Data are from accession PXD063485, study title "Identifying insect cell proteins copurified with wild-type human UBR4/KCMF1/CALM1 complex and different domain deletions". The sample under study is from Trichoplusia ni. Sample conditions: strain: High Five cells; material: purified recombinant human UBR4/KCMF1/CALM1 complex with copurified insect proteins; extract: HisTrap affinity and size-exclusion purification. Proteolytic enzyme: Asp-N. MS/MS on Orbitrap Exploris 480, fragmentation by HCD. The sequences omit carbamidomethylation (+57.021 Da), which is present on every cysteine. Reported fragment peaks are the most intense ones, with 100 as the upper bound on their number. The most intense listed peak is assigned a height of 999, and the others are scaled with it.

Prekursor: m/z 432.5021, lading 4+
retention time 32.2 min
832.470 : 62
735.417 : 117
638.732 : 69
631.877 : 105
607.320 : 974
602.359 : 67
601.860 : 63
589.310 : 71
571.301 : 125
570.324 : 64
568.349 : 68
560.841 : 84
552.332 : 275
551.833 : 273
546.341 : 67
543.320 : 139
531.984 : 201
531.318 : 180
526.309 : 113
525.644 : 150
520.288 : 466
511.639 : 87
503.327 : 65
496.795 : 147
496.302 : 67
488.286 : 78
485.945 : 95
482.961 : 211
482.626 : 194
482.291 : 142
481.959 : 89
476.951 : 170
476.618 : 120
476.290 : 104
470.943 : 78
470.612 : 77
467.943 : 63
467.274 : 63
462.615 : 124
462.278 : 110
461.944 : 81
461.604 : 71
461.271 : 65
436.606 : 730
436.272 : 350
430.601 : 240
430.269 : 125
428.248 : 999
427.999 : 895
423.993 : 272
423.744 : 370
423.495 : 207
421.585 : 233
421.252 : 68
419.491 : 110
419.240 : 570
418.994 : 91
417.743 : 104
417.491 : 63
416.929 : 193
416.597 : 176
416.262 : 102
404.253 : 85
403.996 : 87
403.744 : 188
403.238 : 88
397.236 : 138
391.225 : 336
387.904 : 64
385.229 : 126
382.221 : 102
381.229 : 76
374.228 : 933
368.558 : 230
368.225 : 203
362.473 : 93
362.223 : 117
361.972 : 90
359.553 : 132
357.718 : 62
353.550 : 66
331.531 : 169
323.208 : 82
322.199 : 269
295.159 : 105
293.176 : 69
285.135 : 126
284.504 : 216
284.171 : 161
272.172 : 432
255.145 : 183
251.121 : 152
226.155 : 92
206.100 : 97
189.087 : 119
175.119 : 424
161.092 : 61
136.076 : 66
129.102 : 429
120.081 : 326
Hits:
* DRRIRTPPKSTFPR | 99%
PTMs: none; Formula: C75H127N27O20; Matched intensity: 46%; Bond coverage: 8 of 13; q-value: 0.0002; Protein: 40S ribosomal protein S26 (LOC113503792, A0A7E5WLS0); Position in protein: 126-139; Taxon: Trichoplusia ni; Neutral mass: 1725.979 Da; Order taken from the database: R2-P7
Annotation: imm. F at 120.08, int(ST-CO) at 161.09, y1 at 175.12, int(ST) at 189.09, int(PK) at 226.16, y2-NH3 at 255.15, y2 at 272.17, y5-H2O^2+ at 295.16, int(PPK) at 323.21, b8^3+ at 331.53, b9^3+ at 374.23, b6-NH3^2+ at 391.23, b10^3+ at 403.24, y13^4+ at 403.74, y13^4+ M+1 at 404.00, y3 at 419.24, precursor-H2O^4+ at 428.00, precursor-NH3^4+ at 428.25, b12^3+ at 485.95, b8^2+ at 496.80, y4 at 520.29, b9-H2O^2+ at 551.83, b9-H2O^2+ M+1 at 552.33, b9^2+ at 560.84, y5-H2O at 589.31, y5 at 607.32, y6 at 735.42, y7 at 832.47